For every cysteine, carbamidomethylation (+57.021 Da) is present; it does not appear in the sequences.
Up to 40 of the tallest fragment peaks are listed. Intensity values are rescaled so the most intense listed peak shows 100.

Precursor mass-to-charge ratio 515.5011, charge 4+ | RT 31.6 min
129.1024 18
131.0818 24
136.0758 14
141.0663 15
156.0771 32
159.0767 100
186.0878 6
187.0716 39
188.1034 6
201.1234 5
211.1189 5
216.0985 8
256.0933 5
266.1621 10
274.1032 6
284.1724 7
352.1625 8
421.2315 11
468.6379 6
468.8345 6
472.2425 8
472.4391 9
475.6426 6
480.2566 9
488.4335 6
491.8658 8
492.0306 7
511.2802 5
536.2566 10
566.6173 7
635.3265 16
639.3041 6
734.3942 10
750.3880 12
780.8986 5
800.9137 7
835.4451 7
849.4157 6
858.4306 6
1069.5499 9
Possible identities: {"DASANTNTSKAYTVVDHKH": "almost certain, 99%"}
Mods: none
Formula: C86H135N27O32
Theoretical neutral mass: 2057.9766 Da
Intensity explained: 71%
Backbone bonds with an ion: 12 of 18
Observed mass: 2057.975 Da
Assigned peaks: 156.0771 y1, 284.1724 y2, 421.2315 y3, 211.1189 y3^2, 536.2566 y4, 635.3265 y5, 734.3942 y6, 835.4451 y7, 1069.5499 y9, 750.3880 y13^2, 800.9137 y14^2, 187.0716 b2, 274.1032 b3, 266.1621 y2-18, 849.4157 y15-17^2, 256.0933 b3-18, 159.0767 a2, 186.0878 int AN, 188.1034 int NT-28, 201.1234 int TV, 216.0985 int NT, 352.1625 int VDH, 480.2566 int VDHK, 136.0758 Imm-Y

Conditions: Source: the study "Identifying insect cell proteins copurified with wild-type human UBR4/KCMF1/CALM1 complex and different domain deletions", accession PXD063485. Taxon: Trichoplusia ni. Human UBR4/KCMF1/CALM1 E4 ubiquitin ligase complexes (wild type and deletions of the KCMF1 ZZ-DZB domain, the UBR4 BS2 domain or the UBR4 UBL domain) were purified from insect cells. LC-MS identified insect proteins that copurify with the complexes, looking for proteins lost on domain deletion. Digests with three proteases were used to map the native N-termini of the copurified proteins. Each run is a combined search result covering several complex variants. Experimental condition: strain: High Five cells; material: purified recombinant human UBR4/KCMF1/CALM1 complex with copurified insect proteins; extract: HisTrap affinity and size-exclusion purification. The peptides result from digestion with Asp-N. Acquisition: HCD on Orbitrap Exploris 480.